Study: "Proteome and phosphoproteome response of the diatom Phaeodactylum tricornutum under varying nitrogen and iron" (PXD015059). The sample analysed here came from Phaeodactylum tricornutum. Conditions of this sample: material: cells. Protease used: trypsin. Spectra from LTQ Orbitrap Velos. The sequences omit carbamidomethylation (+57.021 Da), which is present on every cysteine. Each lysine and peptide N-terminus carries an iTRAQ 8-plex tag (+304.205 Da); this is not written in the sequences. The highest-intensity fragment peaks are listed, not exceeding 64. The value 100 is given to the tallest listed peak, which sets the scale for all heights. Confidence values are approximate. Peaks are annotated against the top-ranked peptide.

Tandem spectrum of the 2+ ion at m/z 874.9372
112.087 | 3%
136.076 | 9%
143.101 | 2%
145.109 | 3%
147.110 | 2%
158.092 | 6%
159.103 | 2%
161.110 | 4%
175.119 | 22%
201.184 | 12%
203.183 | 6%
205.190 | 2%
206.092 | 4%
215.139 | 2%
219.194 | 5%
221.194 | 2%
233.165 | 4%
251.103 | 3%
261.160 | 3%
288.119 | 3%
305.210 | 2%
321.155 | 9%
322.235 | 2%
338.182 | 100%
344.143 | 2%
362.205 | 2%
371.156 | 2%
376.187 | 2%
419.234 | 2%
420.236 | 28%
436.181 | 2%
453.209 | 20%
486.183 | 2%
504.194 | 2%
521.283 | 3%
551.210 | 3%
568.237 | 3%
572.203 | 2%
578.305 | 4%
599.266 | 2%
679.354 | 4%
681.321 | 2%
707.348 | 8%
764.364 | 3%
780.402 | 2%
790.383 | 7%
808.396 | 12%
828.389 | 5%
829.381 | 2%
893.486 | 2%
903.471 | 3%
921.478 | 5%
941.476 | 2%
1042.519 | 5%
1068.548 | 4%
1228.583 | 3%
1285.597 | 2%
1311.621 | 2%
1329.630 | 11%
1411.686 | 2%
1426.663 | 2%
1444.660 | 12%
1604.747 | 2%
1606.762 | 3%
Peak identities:
| m/z | ion |
|---|---|
| 175.119 | y1+ |
| 338.182 | y2+ |
| 453.209 | y3+ |
| 568.237 | y4+ |
| 681.321 | y5+ |
| 828.389 | y6+ |
| 941.476 | y7+ |
| 1042.519 | y8+ |
| 1228.583 | y10+ |
| 1329.630 | y11+ |
| 420.236 | b1+ |
| 521.283 | b2+ |
| 578.305 | b3+ |
| 707.348 | b4+ |
| 808.396 | b5+ |
| 921.478 | b6+ |
| 1068.548 | b7+ |
| 1411.686 | b10+ |
| 158.092 | y1-NH3+ |
| 321.155 | y2-NH3+ |
| 436.181 | y3-NH3+ |
| 551.210 | y4-NH3+ |
| 1311.621 | y11-H2O+ |
| 790.383 | b5-H2O+ |
| 903.471 | b6-H2O+ |
| 679.354 | a4+ |
| 780.402 | a5+ |
| 893.486 | a6+ |
| 215.139 | int. TI |
| 233.165 | int. IF-CO |
| 261.160 | int. IF |
| 288.119 | int. TGE |
| 344.143 | int. IDD |
| 362.205 | int. TIF |
| 376.187 | int. FID |
| 112.087 | R-NH3 immonium |
| 136.076 | Y immonium |
| 305.210 | cleaved tag |
Candidate sequences:
- DTGETIFIDDYR [0.99]
PTMs: only the fixed ones | Formula: C70[13C]7H117N18[15N]O27 | Calculated monoisotopic mass: 1747.8571 Da | Explained intensity: 79% | Cleavages seen: 11 of 11 | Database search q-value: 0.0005 | Source protein: dolichyl-diphosphooligosaccharide--protein glycotransferase (PHATRDRAFT_55197, B7GE38) | Residues: 545-556 | Taxon: Phaeodactylum tricornutum